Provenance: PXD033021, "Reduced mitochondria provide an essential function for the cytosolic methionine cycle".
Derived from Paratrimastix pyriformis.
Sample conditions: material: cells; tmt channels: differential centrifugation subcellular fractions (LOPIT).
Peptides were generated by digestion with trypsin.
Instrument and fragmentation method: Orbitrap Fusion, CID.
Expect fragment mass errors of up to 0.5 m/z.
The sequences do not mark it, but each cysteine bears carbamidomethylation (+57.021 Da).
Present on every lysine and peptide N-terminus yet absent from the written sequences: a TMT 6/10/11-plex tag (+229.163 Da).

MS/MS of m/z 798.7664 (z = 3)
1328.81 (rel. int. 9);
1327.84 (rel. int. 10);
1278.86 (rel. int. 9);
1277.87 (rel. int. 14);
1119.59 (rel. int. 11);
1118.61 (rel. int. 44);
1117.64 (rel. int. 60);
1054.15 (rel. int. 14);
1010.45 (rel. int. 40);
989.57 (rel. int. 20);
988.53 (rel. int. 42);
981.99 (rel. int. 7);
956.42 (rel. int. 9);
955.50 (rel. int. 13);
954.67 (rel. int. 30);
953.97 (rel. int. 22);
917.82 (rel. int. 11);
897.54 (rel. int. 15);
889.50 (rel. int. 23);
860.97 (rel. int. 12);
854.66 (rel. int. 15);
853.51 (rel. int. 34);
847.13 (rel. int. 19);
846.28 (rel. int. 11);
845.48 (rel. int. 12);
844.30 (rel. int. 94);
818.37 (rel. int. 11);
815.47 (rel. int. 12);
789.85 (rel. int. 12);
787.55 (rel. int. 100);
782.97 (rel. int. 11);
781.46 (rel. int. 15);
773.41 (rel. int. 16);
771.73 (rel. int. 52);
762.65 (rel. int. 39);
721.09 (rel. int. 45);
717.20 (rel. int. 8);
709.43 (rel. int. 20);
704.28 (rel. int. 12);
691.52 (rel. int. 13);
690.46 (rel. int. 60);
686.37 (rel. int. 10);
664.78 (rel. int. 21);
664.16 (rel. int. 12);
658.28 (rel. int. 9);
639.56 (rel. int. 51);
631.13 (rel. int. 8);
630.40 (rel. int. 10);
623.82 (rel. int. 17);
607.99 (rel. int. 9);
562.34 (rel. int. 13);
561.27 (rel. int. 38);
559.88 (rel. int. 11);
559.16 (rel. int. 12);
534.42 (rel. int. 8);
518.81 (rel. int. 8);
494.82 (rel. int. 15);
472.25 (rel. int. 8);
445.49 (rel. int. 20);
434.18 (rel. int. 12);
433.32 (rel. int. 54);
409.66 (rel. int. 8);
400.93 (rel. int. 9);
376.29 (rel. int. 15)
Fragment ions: [(376.29, "y1 +K"), (433.32, "y2 +G"), (561.27, "y3 +Q"), (690.46, "y4 +Q[Deamidated]"), (853.51, "y5 +Y"), (954.67, "y6 +T"), (534.42, "y7^2+ +L"), (1277.87, "y9 +PI"), (639.56, "y9^2+"), (704.28, "y10^2+ +E"), (818.37, "b6"), (889.50, "b7 +A"), (988.53, "b8 +V"), (1117.64, "b9 +E"), (607.99, "b10^2+ +P"), (1327.84, "b11 +I"), (721.09, "b12^2+ +L"), (771.73, "b13^2+ +T"), (917.82, "b15^2+ +YQ[Deamidated]"), (981.99, "b16^2+ +Q"), (1010.45, "b17^2+ +G"), (631.13, "y9-NH3^2+"), (762.65, "b13-H2O^2+"), (434.18, "y2 isotope"), (562.34, "y3 isotope"), (691.52, "y4 isotope"), (854.66, "y5 isotope"), (955.50, "y6 isotope"), (989.57, "b8 isotope"), (1118.61, "b9 isotope"), (1278.86, "y9 isotope"), (1328.81, "b11 isotope")]
Proposed peptides:
1. ADETTAAVEPILTYQ[Deamidated]QGK - 70%
2. ADETTAAVEPILTYQQ[Deamidated]GK - 25%
Too few site-determining ions to place the modification firmly.
Measured neutral mass: 2393.277 Da